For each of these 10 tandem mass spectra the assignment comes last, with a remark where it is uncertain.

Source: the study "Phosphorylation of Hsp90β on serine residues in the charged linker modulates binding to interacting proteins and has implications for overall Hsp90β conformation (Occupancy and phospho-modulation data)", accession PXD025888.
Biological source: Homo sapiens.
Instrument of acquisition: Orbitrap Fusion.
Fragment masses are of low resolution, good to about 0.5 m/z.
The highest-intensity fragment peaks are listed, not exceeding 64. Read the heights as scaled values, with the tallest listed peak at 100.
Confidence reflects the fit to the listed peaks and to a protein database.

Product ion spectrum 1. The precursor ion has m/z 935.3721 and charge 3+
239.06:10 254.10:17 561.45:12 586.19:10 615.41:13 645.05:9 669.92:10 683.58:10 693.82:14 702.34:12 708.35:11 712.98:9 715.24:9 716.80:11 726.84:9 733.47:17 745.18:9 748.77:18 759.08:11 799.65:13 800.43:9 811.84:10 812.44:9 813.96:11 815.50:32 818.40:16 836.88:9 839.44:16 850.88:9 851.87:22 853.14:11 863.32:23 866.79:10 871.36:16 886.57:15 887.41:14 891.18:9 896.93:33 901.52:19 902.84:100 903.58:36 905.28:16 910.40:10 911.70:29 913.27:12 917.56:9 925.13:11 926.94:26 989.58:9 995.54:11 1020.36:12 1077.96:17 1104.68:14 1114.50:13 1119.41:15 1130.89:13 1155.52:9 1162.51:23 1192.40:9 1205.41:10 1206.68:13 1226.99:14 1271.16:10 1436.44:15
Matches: {"S[Phospho]ALEDKERDEDDEDGDGDGDGATGKK": "99%"}
Formula: C105H167N32O56P; Protein match: Methionine aminopeptidase 2 (METAP2, P50579); Measured neutral mass: 2803.094 Da
Assigned peaks: 239.06 is b2, 254.10 is b3-98, 561.45 is y6, 733.47 is y8, 748.77 is b20^3+, 815.50 is b14-98^2+, 853.14 is b7, 901.52 is b16-98^2+, 902.84 is p-98^3+, 905.28 is y10, 1020.36 is y11, 1155.52 is b10-98, 1162.51 is y22^2+, 1192.40 is y13, 1226.99 is y23^2+, 1436.44 is y15

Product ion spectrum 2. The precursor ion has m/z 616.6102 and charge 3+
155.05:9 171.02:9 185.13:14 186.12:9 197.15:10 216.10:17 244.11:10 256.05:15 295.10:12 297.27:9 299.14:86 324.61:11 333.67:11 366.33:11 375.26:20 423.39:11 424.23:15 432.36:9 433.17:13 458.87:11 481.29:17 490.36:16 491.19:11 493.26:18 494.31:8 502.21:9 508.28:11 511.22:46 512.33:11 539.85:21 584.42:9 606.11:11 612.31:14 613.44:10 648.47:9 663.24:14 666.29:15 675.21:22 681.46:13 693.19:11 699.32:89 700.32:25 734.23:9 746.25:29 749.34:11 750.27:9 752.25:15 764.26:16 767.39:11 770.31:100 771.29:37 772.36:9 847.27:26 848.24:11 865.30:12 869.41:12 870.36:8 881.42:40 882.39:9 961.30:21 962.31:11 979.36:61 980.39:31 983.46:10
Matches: {"R[Label:13C(6)15N(4)]QS[Phospho]SGSATNVASTPDNR[Label:13C(6)15N(4)]": "60%", "R[Label:13C(6)15N(4)]QSS[Phospho]GSATNVASTPDNR[Label:13C(6)15N(4)]": "40%"}
Same sequence; the site is what is uncertain.
Protein match: CLIP-associating protein 1 (CLASP1, Q7Z460); Measured neutral mass: 1846.809 Da
Assigned peaks for the leading candidate: 185.13 is y1, 295.10 is b2, 299.14 is y2, 333.67 is b7-98^2+, 433.17 is b8^2+, 481.29 is b9-18^2+, 490.36 is b9^2+, 493.26 is y4-18, 508.28 is b5-98, 511.22 is y4, 512.33 is y4 isotope, 539.85 is b10^2+, 606.11 is b5, 612.31 is y5, 666.29 is b7-98, 675.21 is b6-18, 693.19 is b6, 699.32 is y6, 700.32 is y6 isotope, 746.25 is b7-18, 764.26 is b7, 767.39 is b8-98, 770.31 is y7, 771.29 is y7 isotope, 847.27 is b8-18, 848.24 is b8-18 isotope, 865.30 is b8, 869.41 is y8, 870.36 is y8 isotope, 881.42 is b9-98, 882.39 is b9-98 isotope, 979.36 is b9, 980.39 is b9 isotope, 983.46 is y9

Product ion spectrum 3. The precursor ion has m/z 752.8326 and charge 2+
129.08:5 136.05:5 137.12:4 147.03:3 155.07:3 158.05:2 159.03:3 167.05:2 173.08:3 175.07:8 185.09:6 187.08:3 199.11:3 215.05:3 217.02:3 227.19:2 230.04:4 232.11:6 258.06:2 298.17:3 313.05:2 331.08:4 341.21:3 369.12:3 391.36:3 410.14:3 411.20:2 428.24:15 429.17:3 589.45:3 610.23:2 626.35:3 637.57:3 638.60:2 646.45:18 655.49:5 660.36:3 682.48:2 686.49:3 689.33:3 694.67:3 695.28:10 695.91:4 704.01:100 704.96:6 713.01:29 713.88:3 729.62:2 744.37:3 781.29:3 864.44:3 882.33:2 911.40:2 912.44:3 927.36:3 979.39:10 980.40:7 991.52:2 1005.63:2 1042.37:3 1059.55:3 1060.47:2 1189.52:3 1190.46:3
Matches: {"DNTFFRES[Phospho]PVGR": "98%"}
Formula: C62H94N19O23P; Protein match: Periphilin-1 (PPHLN1, Q8NEY8); Measured neutral mass: 1503.651 Da
Assigned peaks: 158.05 is y1-17, 175.07 is y1, 215.05 is y2-17, 230.04 is b2, 232.11 is y2, 313.05 is b3-18, 428.24 is y4, 429.17 is y4 isotope, 626.35 is y6-98, 646.45 is y11-98^2+, 695.28 is y11^2+, 704.01 is p-98^2+, 781.29 is b6, 882.33 is a7, 979.39 is b8-98, 980.40 is b8-98 isotope

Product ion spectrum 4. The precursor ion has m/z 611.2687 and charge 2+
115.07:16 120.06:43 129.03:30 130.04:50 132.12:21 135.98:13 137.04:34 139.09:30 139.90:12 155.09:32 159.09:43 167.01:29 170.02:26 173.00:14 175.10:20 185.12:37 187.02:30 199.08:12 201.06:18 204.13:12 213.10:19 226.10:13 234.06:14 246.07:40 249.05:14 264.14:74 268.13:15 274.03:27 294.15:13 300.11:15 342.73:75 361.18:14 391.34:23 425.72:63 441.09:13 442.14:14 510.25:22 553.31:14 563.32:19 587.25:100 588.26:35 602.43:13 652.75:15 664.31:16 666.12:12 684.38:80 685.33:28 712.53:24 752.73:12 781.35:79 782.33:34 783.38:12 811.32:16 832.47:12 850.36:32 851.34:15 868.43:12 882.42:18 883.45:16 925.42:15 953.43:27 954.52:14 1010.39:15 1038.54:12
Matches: {"SWS[Phospho]PPPEVSR": "95%"}
Formula: C51H77N14O19P; Protein match: Acetyl-coenzyme A synthetase, cytoplasmic (ACSS2, Q9NR19); Measured neutral mass: 1220.523 Da
Assigned peaks: 159.09 is W immonium, 175.10 is y1, 246.07 is a2, 274.03 is b2, 294.15 is y5^2+, 342.73 is y6^2+, 361.18 is y3, 391.34 is y7^2+, 425.72 is y8-98^2+, 441.09 is b3, 510.25 is a4, 587.25 is y5, 588.26 is y5 isotope, 602.43 is p-18^2+, 684.38 is y6, 685.33 is y6 isotope, 781.35 is y7, 782.33 is y7 isotope, 850.36 is y8-98, 851.34 is y8-98 isotope

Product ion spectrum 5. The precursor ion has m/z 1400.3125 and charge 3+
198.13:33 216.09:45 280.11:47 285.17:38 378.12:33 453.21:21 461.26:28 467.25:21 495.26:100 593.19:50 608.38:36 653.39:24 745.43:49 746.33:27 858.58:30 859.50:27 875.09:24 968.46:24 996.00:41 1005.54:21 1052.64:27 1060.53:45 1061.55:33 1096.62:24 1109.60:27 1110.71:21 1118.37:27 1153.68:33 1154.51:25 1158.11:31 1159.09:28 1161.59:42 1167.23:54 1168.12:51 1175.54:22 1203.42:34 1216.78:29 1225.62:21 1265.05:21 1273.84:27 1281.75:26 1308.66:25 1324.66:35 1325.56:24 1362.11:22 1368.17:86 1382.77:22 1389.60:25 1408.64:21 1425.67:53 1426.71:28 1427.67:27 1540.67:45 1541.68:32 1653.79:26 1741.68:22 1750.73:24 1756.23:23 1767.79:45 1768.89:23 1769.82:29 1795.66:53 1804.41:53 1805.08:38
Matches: no reliable match
Measured neutral mass: 4197.916 Da

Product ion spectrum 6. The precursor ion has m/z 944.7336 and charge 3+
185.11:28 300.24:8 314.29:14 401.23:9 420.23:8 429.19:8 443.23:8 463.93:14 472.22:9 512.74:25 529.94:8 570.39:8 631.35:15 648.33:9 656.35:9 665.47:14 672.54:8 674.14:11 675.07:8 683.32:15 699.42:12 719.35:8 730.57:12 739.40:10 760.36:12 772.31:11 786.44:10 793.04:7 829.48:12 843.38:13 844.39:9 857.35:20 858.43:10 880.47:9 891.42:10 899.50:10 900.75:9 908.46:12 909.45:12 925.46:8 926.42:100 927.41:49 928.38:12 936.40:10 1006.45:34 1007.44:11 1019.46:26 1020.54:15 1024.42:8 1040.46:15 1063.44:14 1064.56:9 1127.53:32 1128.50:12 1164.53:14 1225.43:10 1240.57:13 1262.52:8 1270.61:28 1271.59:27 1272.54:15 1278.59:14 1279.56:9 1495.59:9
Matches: {"R[Label:13C(6)15N(4)]GPNYTSGYGTNSELSNPS[Phospho]ETESER[Label:13C(6)15N(4)]": "98%"}
Formula: C99[13C]12H171N26[15N]8O50P; Protein match: RNA-binding protein FXR1 (FXR1, P51114); Measured neutral mass: 2831.179 Da
Assigned peaks: 185.11 is y1, 314.29 is y2, 401.23 is y3, 512.74 is y8^2+, 631.35 is y5, 683.32 is b13^2+, 699.42 is b6, 760.36 is y6, 786.44 is b7, 843.38 is b8, 926.42 is y8-98, 1006.45 is b9, 1007.44 is b9 isotope, 1024.42 is y8, 1040.46 is y9-98, 1063.44 is b10, 1064.56 is b10 isotope, 1127.53 is y10-98, 1128.50 is y10-98 isotope, 1164.53 is b11, 1225.43 is y10, 1240.57 is y11-98, 1278.59 is b12, 1279.56 is b12 isotope

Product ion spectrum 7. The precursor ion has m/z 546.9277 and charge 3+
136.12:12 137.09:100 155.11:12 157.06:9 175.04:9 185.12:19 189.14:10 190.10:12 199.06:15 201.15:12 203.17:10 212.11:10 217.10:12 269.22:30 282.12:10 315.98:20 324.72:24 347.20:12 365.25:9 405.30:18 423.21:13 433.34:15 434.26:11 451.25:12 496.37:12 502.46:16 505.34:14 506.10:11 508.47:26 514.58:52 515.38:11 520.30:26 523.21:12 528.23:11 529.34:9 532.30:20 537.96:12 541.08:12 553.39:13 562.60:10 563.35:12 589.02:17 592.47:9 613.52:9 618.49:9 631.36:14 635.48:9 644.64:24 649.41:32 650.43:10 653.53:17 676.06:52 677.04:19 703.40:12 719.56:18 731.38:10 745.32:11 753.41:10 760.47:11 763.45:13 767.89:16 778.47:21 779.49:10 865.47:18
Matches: {"K[Label:13C(6)15N(2)]VELS[Phospho]ESEEDK[Label:13C(6)15N(2)]GGK[Label:13C(6)15N(2)]": "98%"}
Formula: C45[13C]18H108N11[15N]6O30P; Protein match: Serine/arginine repetitive matrix protein 1 (SRRM1, Q8IYB3); Measured neutral mass: 1637.761 Da
Assigned peaks: 137.09 is y1-18, 155.11 is y1, 212.11 is y2, 269.22 is y3, 365.25 is b3, 405.30 is y4, 433.34 is y8^2+, 514.58 is p-98^3+, 520.30 is y5, 589.02 is y11-98^2+, 631.36 is y6-18, 649.41 is y6, 650.43 is y6 isotope, 653.53 is y12-98^2+, 763.45 is b7-98, 778.47 is y7, 779.49 is y7 isotope, 865.47 is y8

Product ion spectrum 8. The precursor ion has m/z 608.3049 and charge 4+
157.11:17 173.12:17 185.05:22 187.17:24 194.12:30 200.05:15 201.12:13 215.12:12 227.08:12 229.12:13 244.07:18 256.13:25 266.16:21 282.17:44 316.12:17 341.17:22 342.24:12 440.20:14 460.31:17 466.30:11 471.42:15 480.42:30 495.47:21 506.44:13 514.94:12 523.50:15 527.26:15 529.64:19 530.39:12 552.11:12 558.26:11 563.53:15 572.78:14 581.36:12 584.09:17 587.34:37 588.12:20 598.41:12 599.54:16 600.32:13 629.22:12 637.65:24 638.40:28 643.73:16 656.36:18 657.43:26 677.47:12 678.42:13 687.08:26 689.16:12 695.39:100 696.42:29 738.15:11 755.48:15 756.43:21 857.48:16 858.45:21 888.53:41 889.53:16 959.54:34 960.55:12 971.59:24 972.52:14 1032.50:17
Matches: {"K[Label:13C(6)15N(2)]ES[Phospho]K[Label:13C(6)15N(2)]EEETSIDVAGK[Label:13C(6)15N(2)]PNEVTK[Label:13C(6)15N(2)]": "85%", "K[Label:13C(6)15N(2)]ESK[Label:13C(6)15N(2)]EEETS[Phospho]IDVAGK[Label:13C(6)15N(2)]PNEVTK[Label:13C(6)15N(2)]": "10%"}
Same sequence; the site is what is uncertain.
Formula: C73[13C]24H165N18[15N]8O42P; Protein match: Monocarboxylate transporter 1 (SLC16A1, P53985); Measured neutral mass: 2429.190 Da
Assigned peaks for the leading candidate: 256.13 is y2, 266.16 is b2, 466.30 is y4-18, 480.42 is b8-98^2+ or y9^2+, 584.09 is p-98^4+, 587.34 is y11^2+, 598.41 is y5, 629.22 is b10^2+, 695.39 is y6, 696.42 is y6 isotope, 738.15 is y14^2+, 858.45 is b7-98, 888.53 is y8, 889.53 is y8 isotope, 959.54 is y9, 960.55 is y9 isotope

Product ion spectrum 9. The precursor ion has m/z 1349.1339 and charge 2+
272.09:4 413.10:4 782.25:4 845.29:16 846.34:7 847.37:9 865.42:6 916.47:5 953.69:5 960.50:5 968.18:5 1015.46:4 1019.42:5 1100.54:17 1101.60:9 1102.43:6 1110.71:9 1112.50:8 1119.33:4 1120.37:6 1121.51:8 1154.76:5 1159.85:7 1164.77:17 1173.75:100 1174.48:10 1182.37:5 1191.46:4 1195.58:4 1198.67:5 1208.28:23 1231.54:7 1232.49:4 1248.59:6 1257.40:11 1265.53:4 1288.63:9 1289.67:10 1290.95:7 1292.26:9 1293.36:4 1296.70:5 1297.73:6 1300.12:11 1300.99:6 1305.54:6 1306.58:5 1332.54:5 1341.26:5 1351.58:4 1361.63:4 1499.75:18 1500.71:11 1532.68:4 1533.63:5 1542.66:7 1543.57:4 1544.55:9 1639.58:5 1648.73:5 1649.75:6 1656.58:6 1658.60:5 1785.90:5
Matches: unassigned
Measured neutral mass: 2696.253 Da

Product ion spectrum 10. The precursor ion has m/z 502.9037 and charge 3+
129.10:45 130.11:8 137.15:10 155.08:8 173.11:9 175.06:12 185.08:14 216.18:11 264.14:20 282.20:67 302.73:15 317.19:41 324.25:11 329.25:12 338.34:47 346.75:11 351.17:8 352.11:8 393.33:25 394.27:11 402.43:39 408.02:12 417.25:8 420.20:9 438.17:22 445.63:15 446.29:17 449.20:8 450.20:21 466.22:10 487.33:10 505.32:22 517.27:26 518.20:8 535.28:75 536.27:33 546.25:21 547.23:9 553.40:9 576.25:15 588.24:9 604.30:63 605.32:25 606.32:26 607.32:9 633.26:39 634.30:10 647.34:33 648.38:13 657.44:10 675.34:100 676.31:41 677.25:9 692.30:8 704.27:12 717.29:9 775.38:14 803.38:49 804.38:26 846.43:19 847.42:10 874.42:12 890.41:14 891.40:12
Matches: {"R[Label:13C(6)15N(4)]PEGPGAQAPSS[Phospho]PR[Label:13C(6)15N(4)]": "95%"}
Formula: C46[13C]12H96N13[15N]8O23P; Protein match: Alpha-taxilin (TXLNA, P40222); Measured neutral mass: 1505.689 Da
Assigned peaks: 185.08 is y1, 264.14 is b2, 282.20 is y2, 302.73 is b6^2+, 317.19 is y5^2+, 338.34 is b7^2+, 351.17 is y3-98, 393.33 is b8-18^2+ or b3, 402.43 is b8^2+, 438.17 is y4-98 or b9^2+, 449.20 is y3, 450.20 is b4, 535.28 is y5-98, 604.30 is b6, 605.32 is b6 isotope, 606.32 is y6-98, 607.32 is y6-98 isotope, 633.26 is y5, 634.30 is y5 isotope, 675.34 is b7, 676.31 is b7 isotope, 704.27 is y6, 803.38 is b8, 804.38 is b8 isotope, 874.42 is b9